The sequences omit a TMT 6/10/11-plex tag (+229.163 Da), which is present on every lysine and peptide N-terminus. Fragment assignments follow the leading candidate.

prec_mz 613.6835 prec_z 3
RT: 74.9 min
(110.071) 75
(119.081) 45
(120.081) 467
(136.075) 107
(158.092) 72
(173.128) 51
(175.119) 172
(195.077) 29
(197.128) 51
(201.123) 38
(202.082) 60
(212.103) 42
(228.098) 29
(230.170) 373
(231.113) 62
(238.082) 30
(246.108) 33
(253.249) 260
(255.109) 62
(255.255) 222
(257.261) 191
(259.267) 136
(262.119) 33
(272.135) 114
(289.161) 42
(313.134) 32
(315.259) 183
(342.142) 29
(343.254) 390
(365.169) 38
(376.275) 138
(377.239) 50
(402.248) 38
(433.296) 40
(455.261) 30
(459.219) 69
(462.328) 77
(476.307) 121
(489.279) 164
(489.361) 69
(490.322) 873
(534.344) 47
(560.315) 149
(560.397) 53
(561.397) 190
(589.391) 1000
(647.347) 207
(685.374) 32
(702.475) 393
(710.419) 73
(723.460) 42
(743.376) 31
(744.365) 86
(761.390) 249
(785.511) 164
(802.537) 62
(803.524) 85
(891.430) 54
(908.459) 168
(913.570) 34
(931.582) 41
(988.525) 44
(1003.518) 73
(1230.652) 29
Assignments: 175.119 y1; 289.161 y2; 402.248 y3; 489.279 y4; 560.315 y5; 647.347 y6; 761.390 y7; 908.459 y8; 343.254 b1; 490.322 b2; 589.391 b3; 702.475 b4; 803.524 b5; 931.582 b6; 158.092 y1-NH3; 272.135 y2-NH3; 743.376 y7-H2O; 744.365 y7-NH3; 891.430 y8-NH3; 785.511 b5-H2O; 913.570 b6-H2O; 315.259 a1; 462.328 a2; 561.397 a3; 173.128 int SL-CO; 201.123 int SL; 202.082 int NS; 228.098 int SAS-H2O; 246.108 int SAS; 262.119 int FN; 120.081 imm(F); 230.170 cleaved tag
Proposed peptide: IFVLTQFNSASLNR - firm
Mods: only the fixed ones; Elemental formula: C81[13C]4H136N21[15N]O23; Calculated monoisotopic mass: 1838.0253 Da; Intensity explained: 72%; Bond coverage: 13 of 13; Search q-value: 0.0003; Order not fixed by the main ion series: none

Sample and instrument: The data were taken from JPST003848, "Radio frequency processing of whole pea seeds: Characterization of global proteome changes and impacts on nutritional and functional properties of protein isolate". The sample was sourced from Lathyrus oleraceus subsp. oleraceus. Sample details: material: seed protein isolate. The protein sample was treated with trypsin for digestion. These spectra were measured on Q Exactive.